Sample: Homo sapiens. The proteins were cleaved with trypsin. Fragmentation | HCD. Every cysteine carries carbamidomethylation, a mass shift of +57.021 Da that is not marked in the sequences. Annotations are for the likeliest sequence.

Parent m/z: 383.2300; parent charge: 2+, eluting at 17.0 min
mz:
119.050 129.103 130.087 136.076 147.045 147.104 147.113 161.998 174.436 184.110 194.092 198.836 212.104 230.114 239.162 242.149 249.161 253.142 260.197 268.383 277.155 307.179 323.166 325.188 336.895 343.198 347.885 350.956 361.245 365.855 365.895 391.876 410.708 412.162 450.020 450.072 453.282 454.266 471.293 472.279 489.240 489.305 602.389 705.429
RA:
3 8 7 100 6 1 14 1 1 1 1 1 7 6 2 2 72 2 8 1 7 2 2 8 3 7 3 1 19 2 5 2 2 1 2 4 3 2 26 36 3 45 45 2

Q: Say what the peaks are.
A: y1 +K (147.11), y2 +L (260.20), y3 +T (361.25), y4 +Q (489.31), y5 +I (602.39), b2 +YI (277.16), y1-H2O (129.10), y1-NH3 (130.09), y4-H2O (471.29), y4-NH3 (472.28), b4-NH3 (489.24), a2 (249.16), int QT-H2O (212.10), int QT (230.11), int IQ (242.15), int IQT-H2O (325.19), int IQT (343.20), imm Y (136.08)

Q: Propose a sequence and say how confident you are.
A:
* YIQTLK, confident, 98%

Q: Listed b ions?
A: b2.

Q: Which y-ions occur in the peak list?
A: y1, y2, y3, y4 and y5.

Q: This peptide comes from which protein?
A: Chitinase domain-containing protein 1 (CHID1, Q9BWS9), residues 321 to 326; the same sequence is also encoded elsewhere (other genes: 2).